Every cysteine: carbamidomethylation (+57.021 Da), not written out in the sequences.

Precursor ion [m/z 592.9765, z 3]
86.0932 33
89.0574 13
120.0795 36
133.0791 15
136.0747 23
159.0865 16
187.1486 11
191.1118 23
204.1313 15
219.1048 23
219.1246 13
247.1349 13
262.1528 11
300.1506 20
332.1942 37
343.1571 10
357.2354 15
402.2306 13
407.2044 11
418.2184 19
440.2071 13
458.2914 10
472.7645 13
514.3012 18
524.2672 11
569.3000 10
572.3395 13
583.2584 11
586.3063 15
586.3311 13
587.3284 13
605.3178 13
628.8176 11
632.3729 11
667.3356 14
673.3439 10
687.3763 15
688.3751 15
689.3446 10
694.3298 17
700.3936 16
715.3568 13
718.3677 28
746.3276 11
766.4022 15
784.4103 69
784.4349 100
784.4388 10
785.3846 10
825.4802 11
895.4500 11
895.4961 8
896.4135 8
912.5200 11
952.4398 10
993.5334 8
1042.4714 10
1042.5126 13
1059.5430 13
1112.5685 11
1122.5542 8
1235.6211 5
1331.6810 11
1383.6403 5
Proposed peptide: AFILWSFQPDNTPLK
Assignment confidence: 0.90
Monoisotopic mass: 1775.9247 Da | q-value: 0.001 | Protein match: Cyclic dehypoxanthine futalosine synthase (mqnC, A0AB74KMV3) | Protein positions: 261-275
Matched peaks: y4 (458.2914), y5 (572.3395), y6 (687.3763), y7 (784.4103), y9 (1059.5430), y14³⁺ (569.3000), b3 (332.1942), b8 (993.5334), y7-H2O (766.4022), y8-NH3 (895.4500), y9-NH3 (1042.5126), b6-H2O (700.3936), imm F (120.0795)

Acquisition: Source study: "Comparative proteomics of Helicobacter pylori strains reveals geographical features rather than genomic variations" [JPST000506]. Experimental condition: organism: Helicobacter pylori. Proteins were digested with trypsin.